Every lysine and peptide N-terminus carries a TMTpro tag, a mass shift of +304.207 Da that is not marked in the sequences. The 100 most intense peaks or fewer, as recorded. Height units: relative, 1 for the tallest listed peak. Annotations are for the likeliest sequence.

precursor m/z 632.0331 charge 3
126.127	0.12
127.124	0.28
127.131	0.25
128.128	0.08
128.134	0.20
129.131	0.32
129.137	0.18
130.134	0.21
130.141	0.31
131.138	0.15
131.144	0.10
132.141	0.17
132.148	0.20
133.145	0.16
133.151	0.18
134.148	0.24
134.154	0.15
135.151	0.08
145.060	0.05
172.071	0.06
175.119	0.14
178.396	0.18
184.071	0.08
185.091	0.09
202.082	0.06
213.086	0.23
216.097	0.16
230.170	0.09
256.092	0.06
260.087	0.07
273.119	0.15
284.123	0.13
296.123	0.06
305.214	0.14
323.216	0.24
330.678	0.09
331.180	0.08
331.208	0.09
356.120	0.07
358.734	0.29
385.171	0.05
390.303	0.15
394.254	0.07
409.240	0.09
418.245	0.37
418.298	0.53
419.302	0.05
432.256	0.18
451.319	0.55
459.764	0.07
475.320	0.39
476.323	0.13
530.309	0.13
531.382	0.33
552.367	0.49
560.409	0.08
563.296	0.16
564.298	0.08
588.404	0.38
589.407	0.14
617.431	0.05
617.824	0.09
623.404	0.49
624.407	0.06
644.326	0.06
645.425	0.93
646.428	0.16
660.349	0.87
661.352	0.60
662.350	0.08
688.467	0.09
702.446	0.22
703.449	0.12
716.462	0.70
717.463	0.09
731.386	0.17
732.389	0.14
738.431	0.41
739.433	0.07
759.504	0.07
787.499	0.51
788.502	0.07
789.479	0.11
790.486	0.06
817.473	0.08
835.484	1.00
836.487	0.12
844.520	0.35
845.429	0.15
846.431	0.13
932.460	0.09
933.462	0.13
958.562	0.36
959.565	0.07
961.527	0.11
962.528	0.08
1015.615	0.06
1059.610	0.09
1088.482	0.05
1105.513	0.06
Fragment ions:
451.319  y1
552.367  y2
623.404  y3
738.431  y4
835.484  y5
418.245  y5(2+)
418.298  b1
531.382  b2
645.425  b3
716.462  b4
787.499  b5
844.520  b6
958.562  b7
1059.610  b8
817.473  y5-H2O
409.240  y5-H2O(2+)
459.764  y6-H2O(2+)
390.303  a1
617.431  a3
688.467  a4
759.504  a5
172.071  int(GN)
185.091  int(PD-CO)
213.086  int(PD)
216.097  int(NT)
273.119  int(GNT)
284.123  int(PDA)
385.171  int(TPDA)
305.214  tag ion
126.127  reporter
127.124  reporter
127.131  reporter
128.128  reporter
128.134  reporter
129.131  reporter
129.137  reporter
130.134  reporter
130.141  reporter
131.138  reporter
131.144  reporter
132.141  reporter
132.148  reporter
133.145  reporter
133.151  reporter
134.148  reporter
134.154  reporter
135.151  reporter
419.302  b1 isotope
624.407  y3 isotope
646.428  b3 isotope
717.463  b4 isotope
739.433  y4 isotope
788.502  b5 isotope
836.487  y5 isotope
959.565  b7 isotope
Possible identities: {"LLNAAGNTPDATK": "confident, 99%"}
Calculated mass: 1893.0817 Da
Error: -2.2 ppm
Cleavages seen: 12 of 12
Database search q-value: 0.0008
Protein's organism: Saccharomyces cerevisiae

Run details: The sample was taken from Saccharomyces cerevisiae. Recorded for this sample: strain: W303; material: cells; genotype: wild type; medium: YEPD (yeast extract, peptone, glucose); method: TMT isobaric labelling. For digestion, trypsin was used. Fragmentation: HCD.